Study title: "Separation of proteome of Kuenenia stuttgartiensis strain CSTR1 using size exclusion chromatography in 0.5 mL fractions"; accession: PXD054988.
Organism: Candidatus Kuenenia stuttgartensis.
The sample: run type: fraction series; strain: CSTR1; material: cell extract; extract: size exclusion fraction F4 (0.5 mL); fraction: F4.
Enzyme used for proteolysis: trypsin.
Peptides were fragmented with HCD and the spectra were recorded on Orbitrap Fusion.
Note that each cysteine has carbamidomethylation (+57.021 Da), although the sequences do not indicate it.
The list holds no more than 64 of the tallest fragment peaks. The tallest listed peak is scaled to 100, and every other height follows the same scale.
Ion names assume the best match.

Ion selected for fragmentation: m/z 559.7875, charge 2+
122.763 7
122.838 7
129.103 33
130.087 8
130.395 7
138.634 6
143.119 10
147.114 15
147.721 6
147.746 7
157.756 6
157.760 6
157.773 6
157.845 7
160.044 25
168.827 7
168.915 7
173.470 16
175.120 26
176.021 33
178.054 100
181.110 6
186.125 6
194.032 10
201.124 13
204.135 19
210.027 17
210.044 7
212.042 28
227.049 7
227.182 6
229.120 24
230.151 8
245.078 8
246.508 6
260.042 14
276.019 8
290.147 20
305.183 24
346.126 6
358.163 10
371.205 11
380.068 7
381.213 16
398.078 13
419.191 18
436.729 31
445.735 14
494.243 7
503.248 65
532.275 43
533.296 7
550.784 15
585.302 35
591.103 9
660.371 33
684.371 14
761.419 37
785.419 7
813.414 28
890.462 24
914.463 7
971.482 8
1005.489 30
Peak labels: y(1) = 175.120, y(2) = 290.147, y(3) = 419.191, y(4) = 532.275, y(5) = 660.371, y(6) = 761.419, y(6) 2+ = 381.213, y(7) = 890.462, y(7) 2+ = 445.735, y(8) = 1005.489, y(8) 2+ = 503.248, b(2) = 229.120, b(3) = 358.163, y(7)-H2O 2+ = 436.729, y(8)-H2O 2+ = 494.243, a(2) = 201.124, parent-H2O 2+ = 550.784, DET internal = 346.126
Putative peptide: IDETKLEDR, probability 99%
Modifications: none; Calculated mass: 1117.5615 Da; Error: -1.0 ppm; Explained intensity: 40%; Order not shown by the fragments: none
Probable second peptide in the scan: RVDVDVETGK (2+), giving y(1) = 147.114, y(2) = 204.135, y(3) = 305.183, b(3) = 371.205, y(5) = 533.296, b(5) = 585.302, b(6) = 684.371, b(7) = 813.414, b(8) = 914.463, b(9) = 971.482